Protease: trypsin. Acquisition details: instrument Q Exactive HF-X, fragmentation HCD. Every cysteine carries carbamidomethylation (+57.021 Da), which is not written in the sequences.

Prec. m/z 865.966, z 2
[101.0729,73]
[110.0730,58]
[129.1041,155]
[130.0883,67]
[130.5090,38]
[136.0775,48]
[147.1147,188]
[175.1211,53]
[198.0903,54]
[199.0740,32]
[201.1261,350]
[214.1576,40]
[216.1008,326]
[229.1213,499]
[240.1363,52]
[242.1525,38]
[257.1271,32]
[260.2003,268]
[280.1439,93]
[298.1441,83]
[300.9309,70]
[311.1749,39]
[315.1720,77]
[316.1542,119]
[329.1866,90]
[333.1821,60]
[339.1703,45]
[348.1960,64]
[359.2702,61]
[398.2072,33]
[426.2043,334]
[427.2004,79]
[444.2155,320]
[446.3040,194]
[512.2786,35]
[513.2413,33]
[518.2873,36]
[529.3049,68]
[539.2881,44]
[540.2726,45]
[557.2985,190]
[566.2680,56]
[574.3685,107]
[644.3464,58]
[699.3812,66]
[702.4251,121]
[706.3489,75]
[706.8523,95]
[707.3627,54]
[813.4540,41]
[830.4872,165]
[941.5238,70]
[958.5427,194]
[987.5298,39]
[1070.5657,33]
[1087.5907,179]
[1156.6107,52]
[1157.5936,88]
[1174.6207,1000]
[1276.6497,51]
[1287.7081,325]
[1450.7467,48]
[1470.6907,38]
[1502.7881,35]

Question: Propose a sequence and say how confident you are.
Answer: DLSQISEQQQQSVLK
Estimated confidence: 99%

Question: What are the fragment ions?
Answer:
- Q immonium, 101.0729
- y1-H2O, 129.1041
- y1-NH3, 130.0883
- y1, 147.1147
- SQ-H2O internal, 198.0903
- a2, 201.1261
- QI-CO internal, 214.1576
- SQ internal, 216.1008
- b2, 229.1213
- QI internal, 242.1525
- QQ internal, 257.1271
- y2, 260.2003
- b3-H2O, 298.1441
- LSQ-H2O internal, 311.1749
- QSV internal, 315.1720
- b3, 316.1542
- LSQ internal, 329.1866
- y3, 359.2702
- b4-H2O, 426.2043
- b4, 444.2155
- y4, 446.3040
- a5, 529.3049
- b5-H2O, 539.2881
- b5-NH3, 540.2726
- b5, 557.2985
- y5, 574.3685
- y12-H2O++, 699.3812
- y6, 702.4251
- y7-NH3, 813.4540
- y7, 830.4872
- y8-NH3, 941.5238
- y8, 958.5427
- y9-NH3, 1070.5657
- y9, 1087.5907
- y10-H2O, 1156.6107
- y10-NH3, 1157.5936
- y10, 1174.6207
- y11, 1287.7081
- y13, 1502.7881

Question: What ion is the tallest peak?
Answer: At m/z 1174.6207: y10, corresponding to the last 10 residues (SEQQQQSVLK), charge 1+.

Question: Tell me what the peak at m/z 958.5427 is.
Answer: Identity of m/z 958.5427: y8 - the last 8 residues (QQQQSVLK), charge 1+.

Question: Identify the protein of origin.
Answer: Trypsin-like peptidase domain-containing protein (RAK27_14345, A0AAW9KCJ5, Carnobacterium maltaromaticum), residues 429 to 443.